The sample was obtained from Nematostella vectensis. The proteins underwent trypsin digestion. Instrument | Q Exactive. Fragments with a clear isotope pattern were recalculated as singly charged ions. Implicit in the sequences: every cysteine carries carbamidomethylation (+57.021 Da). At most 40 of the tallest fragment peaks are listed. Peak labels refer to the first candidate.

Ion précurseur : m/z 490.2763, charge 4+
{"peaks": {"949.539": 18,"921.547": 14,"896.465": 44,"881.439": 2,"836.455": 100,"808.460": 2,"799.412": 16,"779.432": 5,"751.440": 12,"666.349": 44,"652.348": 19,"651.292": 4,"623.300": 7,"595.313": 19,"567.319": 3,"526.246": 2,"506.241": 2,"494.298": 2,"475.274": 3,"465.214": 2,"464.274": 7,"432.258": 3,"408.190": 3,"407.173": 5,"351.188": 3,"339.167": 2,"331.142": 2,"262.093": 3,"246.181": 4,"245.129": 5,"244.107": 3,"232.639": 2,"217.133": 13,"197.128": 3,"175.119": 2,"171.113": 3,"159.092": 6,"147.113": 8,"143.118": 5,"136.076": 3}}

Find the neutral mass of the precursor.
1957.076 Da. Working: subtract the proton mass 1.00728 from the m/z, then multiply by 4.

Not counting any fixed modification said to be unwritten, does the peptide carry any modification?
No, there is none to report.

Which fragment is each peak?
147.113 is y1 +K, 246.181 is y2 +V, 432.258 is y3 +W, 652.348 is y5 +YG, 799.412 is y6 +F, 896.465 is y7 +P, 351.188 is b3 +RGH, 464.274 is b4 +I, 232.639 is b4²⁺, 595.313 is b5 +M, 666.349 is b6 +A, 779.432 is b7 +I, 836.455 is b8 +G, 949.539 is b9 +L, 475.274 is b9²⁺, 567.319 is a5, 751.440 is a7, 808.460 is a8, 921.547 is a9, 143.118 is int IG-CO, 171.113 is int IG, 217.133 is int PF-CO, 244.107 is int GW, 245.129 is int PF, 407.173 is int YGW, 408.190 is int PFY, 465.214 is int PFYG, 506.241 is int YGWV, 651.292 is int PFYGW, 136.076 is imm(Y), 159.092 is imm(W)

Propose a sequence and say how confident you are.
RGHIMAIGLIPFYGWVK (very high)